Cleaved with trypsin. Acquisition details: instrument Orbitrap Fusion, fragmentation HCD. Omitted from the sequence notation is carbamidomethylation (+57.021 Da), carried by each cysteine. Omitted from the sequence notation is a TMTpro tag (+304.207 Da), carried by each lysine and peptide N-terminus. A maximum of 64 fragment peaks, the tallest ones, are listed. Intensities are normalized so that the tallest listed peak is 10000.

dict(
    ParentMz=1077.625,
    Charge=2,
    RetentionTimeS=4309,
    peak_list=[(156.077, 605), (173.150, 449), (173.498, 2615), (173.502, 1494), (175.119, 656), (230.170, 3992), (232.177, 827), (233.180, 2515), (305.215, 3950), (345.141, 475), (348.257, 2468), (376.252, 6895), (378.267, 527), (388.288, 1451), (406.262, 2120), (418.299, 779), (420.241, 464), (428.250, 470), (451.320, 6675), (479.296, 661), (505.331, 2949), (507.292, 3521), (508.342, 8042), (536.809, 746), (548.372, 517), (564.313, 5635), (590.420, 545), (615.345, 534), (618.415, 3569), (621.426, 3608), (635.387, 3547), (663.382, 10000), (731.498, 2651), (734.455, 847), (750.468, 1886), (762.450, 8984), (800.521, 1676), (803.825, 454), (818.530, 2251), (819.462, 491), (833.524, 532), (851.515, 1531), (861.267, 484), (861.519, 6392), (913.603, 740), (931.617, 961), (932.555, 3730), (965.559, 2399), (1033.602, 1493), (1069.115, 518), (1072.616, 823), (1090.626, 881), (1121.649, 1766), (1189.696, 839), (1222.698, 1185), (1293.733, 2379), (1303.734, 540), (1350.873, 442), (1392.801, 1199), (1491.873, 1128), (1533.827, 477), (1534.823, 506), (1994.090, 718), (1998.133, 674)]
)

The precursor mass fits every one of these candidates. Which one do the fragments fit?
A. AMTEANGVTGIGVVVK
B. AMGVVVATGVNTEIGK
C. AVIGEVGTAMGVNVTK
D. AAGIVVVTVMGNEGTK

B; AMGVVVATGVNTEIGK. b and y ions with a match: 3 for A, 23 for B, 2 for C and 2 for D.

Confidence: 99%
Labelled peaks:
663.382,b(4)
762.450,b(5)
508.342,y(2)
376.252,b(1)
451.320,y(1)
861.519,b(6)
564.313,b(3)
305.215,cleaved tag
932.555,b(7)
621.426,y(3)
635.387,a(4)
507.292,b(2)
348.257,a(1)
965.559,y(6)
1293.733,y(10)
750.468,y(4)
1121.649,y(8)
851.515,y(5)
1033.602,b(8)
1392.801,y(11)
1222.698,y(9)
1491.873,y(12)
1090.626,b(9)
734.455,a(5)
1189.696,b(10)
1072.616,b(9)-H2O
479.296,a(2)
1303.734,b(11)
833.524,a(6)
1069.115,p-NH3++
1534.823,b(13) iso1
1533.827,b(13)
345.141,int. NTE